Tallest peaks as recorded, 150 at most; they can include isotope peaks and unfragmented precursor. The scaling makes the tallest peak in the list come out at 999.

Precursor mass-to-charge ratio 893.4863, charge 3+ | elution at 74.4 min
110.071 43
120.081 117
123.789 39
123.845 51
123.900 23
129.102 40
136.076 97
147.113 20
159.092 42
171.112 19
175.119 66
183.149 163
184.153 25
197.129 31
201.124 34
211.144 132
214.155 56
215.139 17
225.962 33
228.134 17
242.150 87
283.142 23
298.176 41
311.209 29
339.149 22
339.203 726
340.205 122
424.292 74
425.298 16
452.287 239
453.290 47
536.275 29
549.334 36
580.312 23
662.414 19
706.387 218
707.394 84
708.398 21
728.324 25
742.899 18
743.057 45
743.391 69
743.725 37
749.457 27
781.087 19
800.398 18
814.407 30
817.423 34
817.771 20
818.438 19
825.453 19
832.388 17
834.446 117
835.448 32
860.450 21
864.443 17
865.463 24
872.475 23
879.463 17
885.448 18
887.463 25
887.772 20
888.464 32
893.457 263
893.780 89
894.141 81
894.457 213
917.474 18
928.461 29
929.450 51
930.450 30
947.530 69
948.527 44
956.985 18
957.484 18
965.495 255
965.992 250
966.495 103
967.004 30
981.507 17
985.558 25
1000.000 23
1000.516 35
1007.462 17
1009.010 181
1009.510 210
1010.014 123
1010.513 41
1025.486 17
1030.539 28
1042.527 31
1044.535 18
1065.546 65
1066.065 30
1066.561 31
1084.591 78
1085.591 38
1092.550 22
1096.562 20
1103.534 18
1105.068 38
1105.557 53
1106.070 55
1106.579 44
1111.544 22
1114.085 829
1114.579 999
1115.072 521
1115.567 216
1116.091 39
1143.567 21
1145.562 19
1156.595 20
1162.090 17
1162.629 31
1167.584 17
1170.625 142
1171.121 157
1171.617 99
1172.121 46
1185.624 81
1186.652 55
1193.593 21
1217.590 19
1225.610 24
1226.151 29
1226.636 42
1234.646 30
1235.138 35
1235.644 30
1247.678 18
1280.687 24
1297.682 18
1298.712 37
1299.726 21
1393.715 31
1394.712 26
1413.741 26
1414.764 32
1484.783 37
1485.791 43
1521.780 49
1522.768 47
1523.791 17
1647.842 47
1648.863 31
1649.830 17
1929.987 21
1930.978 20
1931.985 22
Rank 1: PLQLPISPNAYADITHLQPGTLYR (very strong)
Elemental formula: C123H192N32O35; Monoisotopic mass: 2677.4228 Da; Precursor mass error: +5.3 ppm; Share of listed intensity explained: 74%; Order not fixed by the main ion series: P1-L2, P8-A10, P19-Y23
Peak annotations:
110.071 → imm(H)
136.076 → imm(Y)
175.119 → y1
183.149 → a2
184.153 → a2 13C
197.129 → internal IT-H2O
201.124 → internal IS
211.144 → b2
214.155 → internal LQ-CO
215.139 → internal IT
242.150 → internal LQ
283.142 → internal PNA
298.176 → internal PIS
311.209 → a3
339.203 → b3
340.205 → b3 13C
424.292 → a4
425.298 → a4 13C
452.287 → b4
453.290 → b4 13C
549.334 → b5
580.312 → internal PISPNA
662.414 → b6
706.387 → y6
707.394 → y6 13C
708.398 → y6 13C2
742.899 → y13++
749.457 → b7
817.423 → y7-NH3
834.446 → y7
835.448 → y7 13C
887.463 → prec-H2O+++
947.530 → y8
948.527 → y8 13C
956.985 → y17-NH3++
957.484 → y17-NH3++ 13C
965.495 → y17++
965.992 → y17++ 13C
966.495 → y17++ 13C2
967.004 → y17++ 13C3
1000.000 → y18-H2O++
1009.010 → y18++
1009.510 → y18++ 13C
1010.014 → y18++ 13C2
1010.513 → y18++ 13C3
1065.546 → y19++
1084.591 → y9
1085.591 → y9 13C
1105.068 → y20-H2O++
1114.085 → y20++
1114.579 → y20++ 13C
1115.072 → y20++ 13C2
1115.567 → y20++ 13C3
1162.090 → y21-NH3++
1162.629 → b22-NH3++
1170.625 → y21++
1171.121 → y21++ 13C
1171.617 → y21++ 13C2
1172.121 → y21++ 13C3
1185.624 → y10
1226.151 → y22-NH3++
1234.646 → y22++
1235.138 → y22++ 13C
1235.644 → y22++ 13C2
1247.678 → b12-H2O
1298.712 → y11
1299.726 → y11 13C
1413.741 → y12
1484.783 → y13
1485.791 → y13 13C
1647.842 → y14
1929.987 → y17
1930.978 → y17 13C
1931.985 → y17 13C2

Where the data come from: In terms of species, the sample is from Scophthalmus maximus. Sample conditions: material: liver lipid droplets; time: 48 hours post-injection; treatment: PBS injection (control). The protein sample was treated with trypsin for digestion. Mass spectrometer: Q Exactive HF. Fragmentation method: HCD.